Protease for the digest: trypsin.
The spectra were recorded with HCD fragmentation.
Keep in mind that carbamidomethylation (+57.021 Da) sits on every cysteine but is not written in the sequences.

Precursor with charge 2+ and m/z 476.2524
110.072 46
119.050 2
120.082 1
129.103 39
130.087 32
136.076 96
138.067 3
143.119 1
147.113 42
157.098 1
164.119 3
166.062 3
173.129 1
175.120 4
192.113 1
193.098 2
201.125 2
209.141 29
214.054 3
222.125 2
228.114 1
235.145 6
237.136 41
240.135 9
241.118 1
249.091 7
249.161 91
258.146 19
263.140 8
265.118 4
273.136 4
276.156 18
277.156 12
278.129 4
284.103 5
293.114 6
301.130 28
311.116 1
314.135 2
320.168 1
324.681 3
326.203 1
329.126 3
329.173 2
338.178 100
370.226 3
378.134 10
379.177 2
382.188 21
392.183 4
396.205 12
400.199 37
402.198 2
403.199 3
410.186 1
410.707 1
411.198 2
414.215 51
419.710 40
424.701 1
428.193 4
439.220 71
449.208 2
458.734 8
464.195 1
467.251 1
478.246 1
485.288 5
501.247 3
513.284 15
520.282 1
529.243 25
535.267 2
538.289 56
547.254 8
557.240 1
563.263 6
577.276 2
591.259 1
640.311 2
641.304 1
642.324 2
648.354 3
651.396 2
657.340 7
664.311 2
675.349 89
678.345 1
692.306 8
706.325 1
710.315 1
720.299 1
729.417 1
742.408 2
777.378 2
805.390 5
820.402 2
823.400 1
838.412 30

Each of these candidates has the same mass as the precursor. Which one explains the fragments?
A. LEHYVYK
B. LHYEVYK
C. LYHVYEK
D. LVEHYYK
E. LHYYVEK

It's C: LYHVYEK. Series b and y, matched ions: 6 for A, 8 for B, 13 for C, 7 for D and 9 for E.

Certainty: almost certain, 99%
Fragment matches: 110.072 imm. H | 129.103 y1-H2O | 130.087 y1-NH3 | 136.076 imm. Y | 147.113 y1 | 209.141 int(HV-CO) | 235.145 int(VY-CO) | 237.136 int(HV) | 249.161 a2 | 258.146 y2-H2O | 263.140 int(VY) | 265.118 int(YE-CO) | 273.136 int(YH-CO) | 276.156 y2 | 277.156 b2 | 293.114 int(YE) | 301.130 int(YH) | 329.173 y5-H2O++ | 338.178 y5++ | 392.183 int(VYE) | 396.205 b3-H2O | 400.199 int(YHV) | 403.199 b6++ | 410.707 y6-H2O++ | 411.198 y6-NH3++ | 414.215 b3 | 419.710 y6++ | 439.220 y3 | 467.251 precursor-H2O++ | 485.288 a4 | 513.284 b4 | 520.282 y4-H2O | 529.243 int(HVYE) | 538.289 y4 | 563.263 int(YHVY) | 657.340 y5-H2O | 675.349 y5 | 805.390 b6 | 820.402 y6-H2O | 838.412 y6